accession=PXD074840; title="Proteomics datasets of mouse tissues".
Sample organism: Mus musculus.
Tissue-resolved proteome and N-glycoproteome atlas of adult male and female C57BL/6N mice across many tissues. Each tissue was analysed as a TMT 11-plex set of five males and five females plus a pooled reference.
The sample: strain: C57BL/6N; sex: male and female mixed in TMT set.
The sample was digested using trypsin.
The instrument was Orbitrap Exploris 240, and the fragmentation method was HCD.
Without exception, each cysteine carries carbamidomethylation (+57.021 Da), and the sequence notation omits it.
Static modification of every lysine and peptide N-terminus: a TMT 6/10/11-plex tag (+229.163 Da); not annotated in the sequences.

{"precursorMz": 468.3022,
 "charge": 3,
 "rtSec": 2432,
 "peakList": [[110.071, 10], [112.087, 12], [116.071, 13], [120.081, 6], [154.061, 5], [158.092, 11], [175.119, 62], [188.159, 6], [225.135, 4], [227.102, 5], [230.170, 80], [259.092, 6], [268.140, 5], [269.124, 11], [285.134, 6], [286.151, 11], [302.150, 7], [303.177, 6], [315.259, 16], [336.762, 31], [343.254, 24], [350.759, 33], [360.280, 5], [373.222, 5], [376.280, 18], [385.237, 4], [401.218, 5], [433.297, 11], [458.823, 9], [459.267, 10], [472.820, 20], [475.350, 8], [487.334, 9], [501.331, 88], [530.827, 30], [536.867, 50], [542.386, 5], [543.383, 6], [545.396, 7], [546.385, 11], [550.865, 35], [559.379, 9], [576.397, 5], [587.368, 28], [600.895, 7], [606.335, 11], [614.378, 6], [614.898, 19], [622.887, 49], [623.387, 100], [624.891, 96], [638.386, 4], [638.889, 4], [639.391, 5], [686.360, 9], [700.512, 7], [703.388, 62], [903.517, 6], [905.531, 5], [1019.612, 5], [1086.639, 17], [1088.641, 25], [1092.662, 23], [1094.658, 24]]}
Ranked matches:
- LKPFGVQR (0.99)
Error: -1.0 ppm | Explained intensity: 46% | Backbone bonds with an ion: 7 of 7 | Protein: Glyoxylate reductase/hydroxypyruvate reductase (Grhpr, Q91Z53) | Neutral mass: 1401.885 Da
Fragment assignments:
  112.087 immonium R-NH3
  120.081 immonium F
  158.092 y1-NH3
  175.119 y1
  230.170 intact tag
  286.151 y2-NH3
  302.150 int PFG
  303.177 y2
  315.259 a1
  343.254 b1
  350.759 b2 2+
  401.218 int PFGV
  459.267 y4
  472.820 b4 2+
  501.331 b5 2+
  530.827 y7 2+
  550.865 b6 2+
  606.335 y5
  614.898 b7 2+
  686.360 y6-NH3
  700.512 b2
  703.388 y6